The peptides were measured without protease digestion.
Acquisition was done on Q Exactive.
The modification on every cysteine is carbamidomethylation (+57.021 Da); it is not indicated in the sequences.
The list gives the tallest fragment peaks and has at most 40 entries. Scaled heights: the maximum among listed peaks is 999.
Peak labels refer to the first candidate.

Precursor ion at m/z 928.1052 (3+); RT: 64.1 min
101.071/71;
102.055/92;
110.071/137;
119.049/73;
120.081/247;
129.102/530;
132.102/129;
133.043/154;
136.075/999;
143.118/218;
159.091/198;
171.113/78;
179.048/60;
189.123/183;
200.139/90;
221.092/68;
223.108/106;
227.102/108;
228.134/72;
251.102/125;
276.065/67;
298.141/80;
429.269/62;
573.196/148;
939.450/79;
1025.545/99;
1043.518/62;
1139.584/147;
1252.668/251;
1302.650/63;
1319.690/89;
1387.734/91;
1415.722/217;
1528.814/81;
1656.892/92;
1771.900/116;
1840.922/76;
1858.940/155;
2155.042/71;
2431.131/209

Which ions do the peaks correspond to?
101.071 (imm Q), 102.055 (imm E), 132.102 (y1), 133.043 (imm C(cam)), 136.075 (imm Y), 171.113 (y2-18), 189.123 (y2), 200.139 (b2), 221.092 (YG internal), 227.102 (PE internal), 228.134 (LN internal), 276.065 (CD internal), 298.141 (PEA internal), 573.196 (PEACD internal), 1025.545 (b8), 1139.584 (b9), 1252.668 (b10), 1387.734 (a11), 1415.722 (b11), 1528.814 (b12), 1771.900 (b14), 1840.922 (b15-18), 1858.940 (b15), 2431.131 (b20)

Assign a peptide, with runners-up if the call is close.
AKTYREYLNLYLQDSPEACDYGL (99%)

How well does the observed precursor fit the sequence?
The error is -0.7 ppm, given a calculated m/z of 928.1058.

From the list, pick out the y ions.
y1 and y2.

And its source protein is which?
Glutathione S-transferase omega-1 (Gsto1, O09131), residues 218 to 240.